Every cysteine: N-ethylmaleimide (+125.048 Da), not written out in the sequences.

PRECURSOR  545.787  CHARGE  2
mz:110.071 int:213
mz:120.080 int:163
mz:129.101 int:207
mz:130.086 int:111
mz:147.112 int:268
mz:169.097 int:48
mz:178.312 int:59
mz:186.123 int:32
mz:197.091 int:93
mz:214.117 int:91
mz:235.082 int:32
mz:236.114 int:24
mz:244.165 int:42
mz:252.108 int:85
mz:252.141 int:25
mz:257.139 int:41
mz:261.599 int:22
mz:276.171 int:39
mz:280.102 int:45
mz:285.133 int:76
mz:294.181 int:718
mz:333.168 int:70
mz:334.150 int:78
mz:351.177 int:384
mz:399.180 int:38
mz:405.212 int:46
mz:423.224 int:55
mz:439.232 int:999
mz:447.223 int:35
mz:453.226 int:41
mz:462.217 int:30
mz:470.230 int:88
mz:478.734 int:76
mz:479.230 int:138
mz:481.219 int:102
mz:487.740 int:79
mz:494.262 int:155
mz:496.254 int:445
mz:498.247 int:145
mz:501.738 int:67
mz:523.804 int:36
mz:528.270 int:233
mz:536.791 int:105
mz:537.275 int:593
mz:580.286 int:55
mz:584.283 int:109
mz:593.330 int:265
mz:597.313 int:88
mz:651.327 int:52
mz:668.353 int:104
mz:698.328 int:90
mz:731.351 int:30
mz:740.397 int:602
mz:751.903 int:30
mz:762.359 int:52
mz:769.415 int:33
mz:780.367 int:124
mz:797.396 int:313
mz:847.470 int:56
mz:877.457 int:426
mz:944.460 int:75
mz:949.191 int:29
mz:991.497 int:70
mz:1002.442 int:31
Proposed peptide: VNHFVAEFK
Estimated probability: 99%
PTMs: none | Theoretical neutral mass: 1089.5607 Da | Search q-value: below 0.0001 | Observed mass: 1089.559 Da | Peptide ends: one end was not made by the enzyme
Fragment assignments: imm(H) at 110.071, imm(F) at 120.080, y1-H2O at 129.101, y1-NH3 at 130.086, y1 at 147.112, a2 at 186.123, b2-NH3 at 197.091, b2 at 214.117, internal-NH at 252.108, internal-HF-CO at 257.139, y2-H2O at 276.171, internal-HF at 285.133, y2 at 294.181, b3-H2O at 333.168, b3-NH3 at 334.150, b3 at 351.177, internal-NHF at 399.180, y3-H2O at 405.212, y3 at 423.224, y7++ at 439.232, internal-FVAE at 447.223, b4-NH3 at 481.219, y8-NH3++ at 487.740, y4 at 494.262, y8++ at 496.254, b4 at 498.247, p-NH3++ at 537.275, b5-NH3 at 580.286, y5 at 593.330, b5 at 597.313, b6-NH3 at 651.327, b6 at 668.353, y6 at 740.397, b7-NH3 at 780.367, b7 at 797.396, y7 at 877.457, b8 at 944.460, y8 at 991.497

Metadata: Organisms in this study: Yarrowia lipolytica and Rhodotorula toruloides. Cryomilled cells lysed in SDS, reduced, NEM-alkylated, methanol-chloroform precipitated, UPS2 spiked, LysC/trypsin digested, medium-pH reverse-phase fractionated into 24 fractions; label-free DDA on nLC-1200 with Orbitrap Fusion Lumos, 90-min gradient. Sample conditions: strain: IFO0880; material: cells; method: label-free data-dependent acquisition, Orbitrap Fusion Lumos. Proteins were proteolysed with trypsin. Method used for fragmentation: HCD.